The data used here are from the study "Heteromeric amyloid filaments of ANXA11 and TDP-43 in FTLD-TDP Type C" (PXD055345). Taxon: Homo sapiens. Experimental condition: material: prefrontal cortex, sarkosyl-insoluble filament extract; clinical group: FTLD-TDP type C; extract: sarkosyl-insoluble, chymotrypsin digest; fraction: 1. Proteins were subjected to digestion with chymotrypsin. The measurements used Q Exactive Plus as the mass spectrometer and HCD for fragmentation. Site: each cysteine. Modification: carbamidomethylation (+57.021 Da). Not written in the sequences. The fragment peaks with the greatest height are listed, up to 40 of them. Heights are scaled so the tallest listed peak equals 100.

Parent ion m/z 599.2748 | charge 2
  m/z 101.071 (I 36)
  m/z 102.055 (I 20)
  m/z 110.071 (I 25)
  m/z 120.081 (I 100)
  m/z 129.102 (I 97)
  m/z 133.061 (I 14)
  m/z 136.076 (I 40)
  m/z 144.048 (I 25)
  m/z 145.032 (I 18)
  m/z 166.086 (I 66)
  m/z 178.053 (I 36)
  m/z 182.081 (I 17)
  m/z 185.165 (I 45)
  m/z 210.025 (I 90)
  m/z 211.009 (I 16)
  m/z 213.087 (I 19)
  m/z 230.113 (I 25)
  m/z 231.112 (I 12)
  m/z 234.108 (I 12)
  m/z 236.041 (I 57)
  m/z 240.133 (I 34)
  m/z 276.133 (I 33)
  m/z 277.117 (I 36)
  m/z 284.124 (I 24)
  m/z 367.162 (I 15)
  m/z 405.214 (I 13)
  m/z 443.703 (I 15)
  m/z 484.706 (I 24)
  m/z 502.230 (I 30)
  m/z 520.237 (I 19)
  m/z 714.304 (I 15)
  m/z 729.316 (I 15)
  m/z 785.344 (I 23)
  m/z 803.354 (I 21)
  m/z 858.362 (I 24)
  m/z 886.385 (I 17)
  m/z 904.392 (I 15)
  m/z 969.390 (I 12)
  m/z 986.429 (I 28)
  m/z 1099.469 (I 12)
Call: EKFDPDATQF (near certain)
Calculated mass: 1196.5350 Da
Bond coverage: 5 of 9
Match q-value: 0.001
Residues the ladder does not order: E1-F3, P5-A7
Identified fragments: [(101.071, "immonium Q"), (102.055, "a1"), (120.081, "immonium F"), (166.086, "y1"), (240.133, "b2-H2O"), (276.133, "y2-H2O"), (277.117, "y2-NH3"), (284.124, "PDA internal"), (405.214, "b3"), (443.703, "b8-H2O 2+"), (502.230, "b4-H2O"), (520.237, "b4"), (714.304, "b6-H2O"), (785.344, "b7-H2O"), (803.354, "b7"), (886.385, "b8-H2O"), (904.392, "b8")]